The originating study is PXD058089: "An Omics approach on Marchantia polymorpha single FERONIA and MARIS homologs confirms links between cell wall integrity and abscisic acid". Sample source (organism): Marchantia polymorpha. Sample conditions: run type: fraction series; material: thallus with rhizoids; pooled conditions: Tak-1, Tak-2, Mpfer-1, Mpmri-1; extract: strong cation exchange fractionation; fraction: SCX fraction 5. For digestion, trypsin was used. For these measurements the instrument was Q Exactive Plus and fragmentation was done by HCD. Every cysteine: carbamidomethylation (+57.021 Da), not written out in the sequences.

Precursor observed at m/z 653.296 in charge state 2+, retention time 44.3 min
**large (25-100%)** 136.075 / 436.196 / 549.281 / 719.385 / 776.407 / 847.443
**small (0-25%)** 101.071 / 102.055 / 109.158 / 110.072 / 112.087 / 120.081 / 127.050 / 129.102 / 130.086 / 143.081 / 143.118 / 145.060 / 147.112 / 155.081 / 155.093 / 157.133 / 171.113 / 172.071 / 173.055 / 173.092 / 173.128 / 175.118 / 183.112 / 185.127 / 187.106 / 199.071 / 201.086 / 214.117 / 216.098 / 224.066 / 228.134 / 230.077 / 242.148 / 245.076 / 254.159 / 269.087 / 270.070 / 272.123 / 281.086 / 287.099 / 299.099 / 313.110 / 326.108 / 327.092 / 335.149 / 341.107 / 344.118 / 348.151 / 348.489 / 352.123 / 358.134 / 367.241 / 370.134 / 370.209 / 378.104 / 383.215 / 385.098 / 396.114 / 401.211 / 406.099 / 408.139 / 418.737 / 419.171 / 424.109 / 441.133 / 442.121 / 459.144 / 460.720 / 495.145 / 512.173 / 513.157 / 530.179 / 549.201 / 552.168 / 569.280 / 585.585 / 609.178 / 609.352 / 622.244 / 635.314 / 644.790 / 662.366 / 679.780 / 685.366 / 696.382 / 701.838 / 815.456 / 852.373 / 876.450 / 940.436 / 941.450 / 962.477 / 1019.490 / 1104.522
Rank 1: GDNGDAGGILTCR (confidence 99%)
PTMs: only the fixed ones
Chemical formula: C50H84N18O21S
Bond coverage: 11 of 12
Protein match: Nucleoporin Nup133/Nup155-like N-terminal domain-containing protein (AXG93_4031s1120, A0A176WFD6)
Residues: 696-708
Taxon: Marchantia polymorpha
Peaks accounted for: 112.087 is imm. R-NH3, 143.118 is internal GI-CO, 145.060 is a2, 171.113 is internal GI, 172.071 is internal NG, 173.055 is b2, 175.118 is y1, 228.134 is internal GGI, 230.077 is internal DN, 269.087 is b3-H2O, 270.070 is b3-NH3, 287.099 is b3, 326.108 is b4-H2O, 327.092 is b4-NH3, 335.149 is y2, 344.118 is b4, 358.134 is internal NGDA, 419.171 is y3-NH3, 436.196 is y3, 441.133 is b5-H2O, 442.121 is b5-NH3, 459.144 is b5, 512.173 is b6-H2O, 513.157 is b6-NH3, 530.179 is b6, 549.281 is y4, 662.366 is y5, 719.385 is y6, 776.407 is y7, 847.443 is y8, 962.477 is y9, 1019.490 is y10